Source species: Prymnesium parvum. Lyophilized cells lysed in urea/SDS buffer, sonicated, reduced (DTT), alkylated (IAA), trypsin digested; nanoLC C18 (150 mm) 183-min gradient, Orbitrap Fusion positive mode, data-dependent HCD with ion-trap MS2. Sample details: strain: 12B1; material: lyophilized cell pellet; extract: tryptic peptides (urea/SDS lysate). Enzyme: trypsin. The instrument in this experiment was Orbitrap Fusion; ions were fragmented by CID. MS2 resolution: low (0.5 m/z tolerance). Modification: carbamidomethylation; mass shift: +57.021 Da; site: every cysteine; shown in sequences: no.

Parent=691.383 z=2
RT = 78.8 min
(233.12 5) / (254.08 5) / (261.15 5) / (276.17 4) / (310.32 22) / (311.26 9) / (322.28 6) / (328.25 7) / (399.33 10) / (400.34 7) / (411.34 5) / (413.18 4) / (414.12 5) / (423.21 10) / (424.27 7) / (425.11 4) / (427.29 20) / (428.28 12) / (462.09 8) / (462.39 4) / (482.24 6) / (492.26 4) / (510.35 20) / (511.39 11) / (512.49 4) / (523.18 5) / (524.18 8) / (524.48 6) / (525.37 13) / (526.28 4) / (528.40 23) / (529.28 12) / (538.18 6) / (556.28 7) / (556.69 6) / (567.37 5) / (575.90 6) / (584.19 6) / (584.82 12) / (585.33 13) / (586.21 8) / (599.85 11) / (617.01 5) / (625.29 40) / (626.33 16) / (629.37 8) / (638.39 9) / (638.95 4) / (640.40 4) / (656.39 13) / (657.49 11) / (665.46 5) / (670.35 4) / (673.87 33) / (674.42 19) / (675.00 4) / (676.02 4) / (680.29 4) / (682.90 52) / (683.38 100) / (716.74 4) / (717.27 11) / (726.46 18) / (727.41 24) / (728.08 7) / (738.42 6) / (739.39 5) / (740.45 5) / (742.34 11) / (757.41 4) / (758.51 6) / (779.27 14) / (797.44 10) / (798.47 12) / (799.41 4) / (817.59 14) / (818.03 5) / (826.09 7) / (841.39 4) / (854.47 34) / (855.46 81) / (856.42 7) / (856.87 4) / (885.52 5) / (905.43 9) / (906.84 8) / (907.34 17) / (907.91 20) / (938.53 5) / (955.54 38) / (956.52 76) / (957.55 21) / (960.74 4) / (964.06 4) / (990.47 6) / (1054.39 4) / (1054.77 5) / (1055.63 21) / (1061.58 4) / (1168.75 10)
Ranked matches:
- LTLVTGATTTTFR, 0.99
Mods: none
Molecular formula: C61H104N16O20
Calculated monoisotopic mass: 1380.7613 Da
Protein's organism: Prymnesium parvum
Order not fixed by the main ion series: L1-T2, F12-R13
Peak annotations: b3-H2O 310.32, y2 322.28, b3 328.25, a4 or y7 2+ 399.33, y3 423.21, b4 427.29, b5-H2O 510.35, y4 524.18, b5 528.40, b6-H2O 567.37, y11 2+ 584.82, b6 585.33, y5 625.29, y5 13C 626.33, b7-H2O 638.39, b7 656.39, y6 726.46, b8 757.41, y7 797.44, y8 854.47, y9-NH3 938.53, y9 955.54